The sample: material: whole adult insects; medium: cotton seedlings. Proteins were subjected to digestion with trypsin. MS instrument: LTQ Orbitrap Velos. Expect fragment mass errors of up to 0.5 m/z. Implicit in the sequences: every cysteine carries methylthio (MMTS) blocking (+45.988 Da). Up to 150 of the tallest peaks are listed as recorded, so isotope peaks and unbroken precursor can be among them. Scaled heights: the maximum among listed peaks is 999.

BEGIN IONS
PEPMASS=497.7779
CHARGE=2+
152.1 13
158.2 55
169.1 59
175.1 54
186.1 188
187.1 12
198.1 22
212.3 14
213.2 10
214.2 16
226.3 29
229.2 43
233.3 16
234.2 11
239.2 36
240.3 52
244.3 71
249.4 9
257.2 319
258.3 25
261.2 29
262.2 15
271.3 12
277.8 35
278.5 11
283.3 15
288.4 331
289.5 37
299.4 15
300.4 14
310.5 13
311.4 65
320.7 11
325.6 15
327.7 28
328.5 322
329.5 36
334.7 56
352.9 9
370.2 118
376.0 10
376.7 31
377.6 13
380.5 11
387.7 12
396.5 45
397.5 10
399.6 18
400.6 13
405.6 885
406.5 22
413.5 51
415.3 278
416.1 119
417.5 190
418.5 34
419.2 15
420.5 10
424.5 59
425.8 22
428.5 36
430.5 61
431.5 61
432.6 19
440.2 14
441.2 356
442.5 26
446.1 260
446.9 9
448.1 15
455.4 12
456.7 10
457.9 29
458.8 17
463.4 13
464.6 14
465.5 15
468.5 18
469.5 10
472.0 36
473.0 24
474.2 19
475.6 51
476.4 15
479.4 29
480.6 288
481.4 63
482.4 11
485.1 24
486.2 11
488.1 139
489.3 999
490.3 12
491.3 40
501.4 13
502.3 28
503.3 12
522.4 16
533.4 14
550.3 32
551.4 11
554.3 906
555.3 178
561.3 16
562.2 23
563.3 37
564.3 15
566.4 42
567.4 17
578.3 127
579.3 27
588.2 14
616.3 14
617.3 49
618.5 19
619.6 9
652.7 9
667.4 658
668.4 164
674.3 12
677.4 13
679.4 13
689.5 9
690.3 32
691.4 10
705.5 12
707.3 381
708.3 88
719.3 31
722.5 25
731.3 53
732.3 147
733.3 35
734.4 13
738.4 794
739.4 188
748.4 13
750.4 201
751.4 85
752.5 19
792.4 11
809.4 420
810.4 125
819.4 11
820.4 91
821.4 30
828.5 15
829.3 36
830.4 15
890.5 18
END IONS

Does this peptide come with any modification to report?
No.

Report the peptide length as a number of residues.
9 residues in total.

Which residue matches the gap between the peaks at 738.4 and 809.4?
The two peaks differ by 71.0; this matches alanine (A), residue mass 71.0.

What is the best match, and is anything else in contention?
NAAAIHEIR (probable, 90%)

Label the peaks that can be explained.
175.1 y1; 554.3 y4; 667.4 y5; 738.4 y6; 370.2 y6^2; 809.4 y7; 405.6 y7^2; 186.1 b2; 257.2 b3; 441.2 b5; 578.3 b6; 707.3 b7; 820.4 b8; 169.1 b2-NH3; 690.3 b7-NH3; 229.2 a3; 550.3 a6; 555.3 y4 isotope; 579.3 b6 isotope; 668.4 y5 isotope; 691.4 b7-NH3 isotope; 708.3 b7 isotope; 739.4 y6 isotope; 810.4 y7 isotope; 821.4 b8 isotope

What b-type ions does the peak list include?
b2, b3, b5, b6, b7 and b8.